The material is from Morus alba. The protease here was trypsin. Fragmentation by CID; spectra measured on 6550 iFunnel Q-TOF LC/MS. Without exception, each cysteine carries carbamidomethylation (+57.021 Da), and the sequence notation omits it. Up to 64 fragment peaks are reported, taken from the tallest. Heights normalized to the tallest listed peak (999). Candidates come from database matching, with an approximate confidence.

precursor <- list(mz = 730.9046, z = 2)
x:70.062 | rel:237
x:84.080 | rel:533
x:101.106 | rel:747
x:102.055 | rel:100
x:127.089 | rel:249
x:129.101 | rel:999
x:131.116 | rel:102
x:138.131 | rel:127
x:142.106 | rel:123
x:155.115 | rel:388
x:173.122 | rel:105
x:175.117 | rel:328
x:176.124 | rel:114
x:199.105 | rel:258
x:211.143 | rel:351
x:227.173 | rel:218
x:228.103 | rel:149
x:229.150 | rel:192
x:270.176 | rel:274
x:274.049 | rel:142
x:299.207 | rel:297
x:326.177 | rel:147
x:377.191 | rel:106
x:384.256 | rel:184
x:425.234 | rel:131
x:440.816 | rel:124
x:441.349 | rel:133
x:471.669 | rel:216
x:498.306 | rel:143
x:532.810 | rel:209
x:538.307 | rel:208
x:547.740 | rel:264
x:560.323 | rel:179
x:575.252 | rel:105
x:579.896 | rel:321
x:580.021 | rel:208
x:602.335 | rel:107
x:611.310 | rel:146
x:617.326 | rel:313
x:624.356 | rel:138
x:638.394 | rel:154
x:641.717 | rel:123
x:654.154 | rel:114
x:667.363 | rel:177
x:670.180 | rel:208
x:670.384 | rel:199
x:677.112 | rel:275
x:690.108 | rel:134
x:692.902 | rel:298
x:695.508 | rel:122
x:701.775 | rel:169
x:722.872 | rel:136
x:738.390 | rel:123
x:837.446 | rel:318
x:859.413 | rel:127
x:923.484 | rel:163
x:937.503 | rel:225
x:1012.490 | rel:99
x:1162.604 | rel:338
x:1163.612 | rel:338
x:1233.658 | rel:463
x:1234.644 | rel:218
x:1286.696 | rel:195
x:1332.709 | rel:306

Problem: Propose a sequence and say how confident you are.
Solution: KVAPEVVAEYTVR (high)

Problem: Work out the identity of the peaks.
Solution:
ion	m/z
a1	101.106
immonium K-NH3	84.080
y11	1233.658
b2-NH3	211.143
y10 M+1	1163.612
y10	1162.604
y1	175.117
y7	837.446
y11++	617.326
y12	1332.709
b3	299.207
immonium P	70.062
y4	538.307
b12	1286.696
y6	738.390
immonium E	102.055

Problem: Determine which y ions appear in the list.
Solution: y1, y4, y6, y7, y10, y11 and y12.

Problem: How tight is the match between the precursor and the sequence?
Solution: The error is -6.0 ppm relative to the theoretical m/z of 730.9090.

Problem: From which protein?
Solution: Fructose-bisphosphate aldolase (L484_013808, W9QQH1, Morus notabilis), residues 237 to 249.